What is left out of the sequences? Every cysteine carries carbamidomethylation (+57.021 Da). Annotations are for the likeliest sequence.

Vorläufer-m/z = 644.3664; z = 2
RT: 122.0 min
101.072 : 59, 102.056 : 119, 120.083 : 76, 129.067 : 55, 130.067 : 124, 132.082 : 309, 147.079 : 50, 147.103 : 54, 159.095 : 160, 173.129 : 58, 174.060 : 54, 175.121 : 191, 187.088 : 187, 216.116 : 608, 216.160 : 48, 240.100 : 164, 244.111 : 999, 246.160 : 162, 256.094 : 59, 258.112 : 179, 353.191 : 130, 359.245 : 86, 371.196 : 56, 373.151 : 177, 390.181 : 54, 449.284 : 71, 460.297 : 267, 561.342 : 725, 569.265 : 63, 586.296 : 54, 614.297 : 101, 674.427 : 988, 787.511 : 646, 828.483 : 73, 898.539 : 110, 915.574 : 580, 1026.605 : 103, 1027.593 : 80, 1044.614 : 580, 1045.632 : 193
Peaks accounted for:
- y1, 175.12
- y2, 246.16
- y3, 359.25
- y4, 460.30
- y5, 561.34
- y6, 674.43
- y7, 787.51
- y8, 915.57
- y9, 1044.61
- b2, 244.11
- b3, 373.15
- b5, 614.30
- y8-17, 898.54
- y8-18^2, 449.28
- y9-18, 1026.61
- y9-17, 1027.59
- a2, 216.12
- int. EQ-18, 240.10
- int. EQ, 258.11
- int. EQL, 371.20
- Imm-Q, 101.07
- Imm-E, 102.06
- Imm-W, 159.10
Sequences that fit: {"GWEQLLTTIAR": 0.99}
Mods: none
Elemental formula: C58H94N16O17
Monoisotopic mass: 1286.6983 Da
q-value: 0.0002
Cleavage: one end was not made by the enzyme
Order taken from the database: G1-W2

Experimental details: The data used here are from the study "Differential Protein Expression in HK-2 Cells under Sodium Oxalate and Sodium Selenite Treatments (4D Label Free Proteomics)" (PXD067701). The sample is from Homo sapiens. Urea lysis, FASP trypsin digestion; nanoLC (EASY nLC 1200, 30 cm C18, 150 min gradient) on Q Exactive HF-X, data-dependent acquisition, HCD top 60. Sample details: strain: HK-2; material: cells; treatment: sodium oxalate. The digesting enzyme was trypsin. Peptides were fragmented with HCD.